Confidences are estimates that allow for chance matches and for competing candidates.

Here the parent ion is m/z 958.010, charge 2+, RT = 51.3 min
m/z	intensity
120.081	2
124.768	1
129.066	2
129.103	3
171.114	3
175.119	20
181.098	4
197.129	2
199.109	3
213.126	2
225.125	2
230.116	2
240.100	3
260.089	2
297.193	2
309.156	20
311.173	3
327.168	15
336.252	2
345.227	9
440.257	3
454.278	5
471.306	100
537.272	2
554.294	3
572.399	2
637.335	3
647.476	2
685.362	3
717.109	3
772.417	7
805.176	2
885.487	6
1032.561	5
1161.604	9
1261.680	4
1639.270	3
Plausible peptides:
- PTQLNTVEFLWDPAKR - 0.99
Calculated mass: 1913.9999 Da
Matched intensity: 82%
Organism: Homo sapiens
Labelled peaks: 120.08 imm. F, 171.11 a2, 175.12 y1, 181.10 b2-H2O, 199.11 b2, 230.12 TQ internal, 297.19 PAK internal, 309.16 b3-H2O, 327.17 b3, 440.26 b4, 454.28 y4-NH3, 471.31 y4, 537.27 b5-NH3, 554.29 b5, 637.34 b6-H2O, 772.42 y6, 885.49 y7, 1032.56 y8, 1161.60 y9

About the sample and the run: Taxonomy: Homo sapiens. Method used for fragmentation: HCD.